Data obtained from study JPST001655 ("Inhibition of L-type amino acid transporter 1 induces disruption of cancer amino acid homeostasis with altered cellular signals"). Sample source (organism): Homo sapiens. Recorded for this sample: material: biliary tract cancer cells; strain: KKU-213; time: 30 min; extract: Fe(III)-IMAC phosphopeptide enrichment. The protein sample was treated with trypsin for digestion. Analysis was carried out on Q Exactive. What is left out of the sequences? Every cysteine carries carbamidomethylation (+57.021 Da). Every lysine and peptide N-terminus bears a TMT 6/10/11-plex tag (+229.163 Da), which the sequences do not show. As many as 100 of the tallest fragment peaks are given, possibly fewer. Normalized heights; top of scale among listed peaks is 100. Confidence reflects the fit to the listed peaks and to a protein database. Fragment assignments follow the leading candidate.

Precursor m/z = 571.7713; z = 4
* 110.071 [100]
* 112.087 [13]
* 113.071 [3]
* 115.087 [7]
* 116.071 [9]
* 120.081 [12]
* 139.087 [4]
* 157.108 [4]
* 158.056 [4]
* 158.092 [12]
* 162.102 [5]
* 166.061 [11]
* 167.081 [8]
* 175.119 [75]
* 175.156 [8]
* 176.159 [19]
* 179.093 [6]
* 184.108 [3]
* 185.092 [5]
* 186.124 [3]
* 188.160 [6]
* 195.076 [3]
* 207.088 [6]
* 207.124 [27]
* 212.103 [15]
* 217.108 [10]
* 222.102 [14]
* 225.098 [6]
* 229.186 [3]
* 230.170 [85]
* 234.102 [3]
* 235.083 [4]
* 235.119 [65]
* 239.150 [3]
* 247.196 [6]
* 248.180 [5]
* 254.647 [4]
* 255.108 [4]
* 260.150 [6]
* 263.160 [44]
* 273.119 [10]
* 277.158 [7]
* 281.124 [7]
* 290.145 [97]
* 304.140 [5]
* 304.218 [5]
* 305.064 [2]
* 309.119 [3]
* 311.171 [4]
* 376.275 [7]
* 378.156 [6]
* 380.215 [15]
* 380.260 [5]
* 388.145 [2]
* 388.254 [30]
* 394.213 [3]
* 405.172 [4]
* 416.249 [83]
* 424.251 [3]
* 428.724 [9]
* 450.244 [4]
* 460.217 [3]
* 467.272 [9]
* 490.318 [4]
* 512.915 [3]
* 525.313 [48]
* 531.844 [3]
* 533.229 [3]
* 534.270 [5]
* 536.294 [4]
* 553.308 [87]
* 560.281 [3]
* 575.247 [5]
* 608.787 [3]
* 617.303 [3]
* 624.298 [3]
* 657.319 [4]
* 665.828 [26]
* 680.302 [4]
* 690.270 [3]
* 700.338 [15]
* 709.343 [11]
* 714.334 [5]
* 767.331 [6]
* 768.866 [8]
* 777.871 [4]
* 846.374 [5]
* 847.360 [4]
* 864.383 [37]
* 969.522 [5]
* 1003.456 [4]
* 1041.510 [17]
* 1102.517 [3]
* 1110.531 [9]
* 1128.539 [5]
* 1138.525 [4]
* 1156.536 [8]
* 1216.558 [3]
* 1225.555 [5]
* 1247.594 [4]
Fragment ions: 110.071 = H immonium, 112.087 = R-17 immonium, 120.081 = F immonium, 157.108 = y_1-18, 158.092 = y_1-17, 167.081 = int(PS-18), 175.119 = y_1, 184.108 = int(PN-28), 185.092 = int(PS), 207.124 = int(HP-28), 212.103 = int(PN), 230.170 = whole tag, 235.119 = int(HP), 273.119 = y_2-17, 277.158 = b_2(2+), 290.145 = y_2, 305.064 = int(HS[Phospho]), 311.171 = int(PNV), 388.145 = y_3-17, 388.254 = a_1, 394.213 = b_4(2+), 405.172 = y_3, 416.249 = b_1, 428.724 = b_5-98(2+), 460.217 = int(PSFQ), 467.272 = int(PNVR), 525.313 = a_2, 533.229 = y_4, 534.270 = b_7-98(2+), 553.308 = b_2, 560.281 = y_9(2+), 575.247 = int(PSFQD), 608.787 = y_10-17(2+), 617.303 = y_10(2+), 657.319 = y_11-17(2+), 665.828 = y_11(2+), 680.302 = y_5, 690.270 = int(PSFQDD), 700.338 = y_12-98(2+), 767.331 = y_6, 768.866 = y_13-98(2+), 846.374 = y_7-18, 847.360 = y_7-17, 864.383 = y_7, 1003.456 = y_8-17, 1102.517 = y_9-17
Peptide candidates:
- WHPHS[Phospho]PNVRPSFQDDR (confidence 99%)
Formula: C95[13C]4H144N30[15N]O30P
Calculated mass: 2283.0538 Da
Mass error: +1.0 ppm
Bonds covered: 13 of 15
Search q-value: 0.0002
Protein match: Isoform 2 of Band 4.1-like protein 4B (EPB41L4B, Q9H329-2)
Residues: 462-477
Measured neutral mass: 2283.056 Da
Order not shown by the fragments: P3-H4, V8-R9